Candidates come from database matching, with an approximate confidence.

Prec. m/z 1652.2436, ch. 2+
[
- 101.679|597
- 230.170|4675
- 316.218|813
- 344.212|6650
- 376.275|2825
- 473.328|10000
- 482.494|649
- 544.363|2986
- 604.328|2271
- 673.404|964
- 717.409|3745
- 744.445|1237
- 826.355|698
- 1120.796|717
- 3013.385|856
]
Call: [+229.1629]-NPYLLSEEEDGDGDASIENS[+79.9663]DAEAPK[+229.1629] - doubtful; [+229.1629]-NPYLLS[+79.9663]EEEDGDGDASIENSDAEAPK[+229.1629] - doubtful; [+229.1629]-NPYLLSEEEDGDGDAS[+79.9663]IENSDAEAPK[+229.1629] - doubtful
Same sequence; the site is what is uncertain.
Source protein: Ribosome quality control complex subunit NEMF (Nemf, Q8CCP0); Species: Mus musculus; Measured neutral mass: 3302.473 Da
Ion assignments for the first candidate: 473.328 -> y2 | 344.212 -> b1 | 230.170 -> intact tag | 717.409 -> b4 | 544.363 -> y3 | 376.275 -> y1 | 604.328 -> b3 | 744.445 -> y5 | 673.404 -> y4 | 316.218 -> a1

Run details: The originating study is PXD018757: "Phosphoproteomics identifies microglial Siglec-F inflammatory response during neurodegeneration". Species: Mus musculus. The sample: method: TMT labelled, phosphopeptide enrichment, LC-MS/MS. For digestion, trypsin was used. Ion dissociation was performed by HCD.